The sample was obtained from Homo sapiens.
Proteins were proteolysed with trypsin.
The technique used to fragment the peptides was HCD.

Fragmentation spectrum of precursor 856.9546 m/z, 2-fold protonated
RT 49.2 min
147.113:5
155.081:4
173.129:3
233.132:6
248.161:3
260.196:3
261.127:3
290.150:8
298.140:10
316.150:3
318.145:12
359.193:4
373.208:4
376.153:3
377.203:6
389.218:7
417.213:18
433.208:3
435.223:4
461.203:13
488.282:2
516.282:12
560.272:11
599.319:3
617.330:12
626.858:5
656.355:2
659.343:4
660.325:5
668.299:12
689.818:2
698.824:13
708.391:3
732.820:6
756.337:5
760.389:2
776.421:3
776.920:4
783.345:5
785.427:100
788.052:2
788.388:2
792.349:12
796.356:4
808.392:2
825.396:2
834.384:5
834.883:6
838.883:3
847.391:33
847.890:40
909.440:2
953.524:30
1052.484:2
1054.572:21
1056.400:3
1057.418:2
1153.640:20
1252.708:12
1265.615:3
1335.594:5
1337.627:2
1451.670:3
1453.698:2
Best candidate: (+42.01)-TPGYVVTPHTMNLLK
Reliability: 99%
Other possibilities: nothing close
PTMs: acetylation on the N-terminus
Molecular formula: C78H125N19O22S
Calculated mass: 1711.8967 Da
Measured neutral mass: 1711.895 Da
Order taken from the database: P2-G3, P8-L13
Fragment annotation: 147.113 [y1+] | 155.081 [int. PG] | 260.196 [y2+] | 298.140 [b3+] | 318.145 [int. PGY] | 417.213 [int. PGYV] | 433.208 [a4+] | 461.203 [b4+] | 516.282 [int. PGYVV] | 560.272 [b5+] | 617.330 [int. PGYVVT] | 626.858 [y11++] | 659.343 [b6+] | 708.391 [y12++] | 760.389 [b7+] | 776.421 [y14-H2O++] | 776.920 [y14-NH3++] | 785.427 [y14++] | 953.524 [y8+] | 1054.572 [y9+] | 1153.640 [y10+] | 1252.708 [y11+]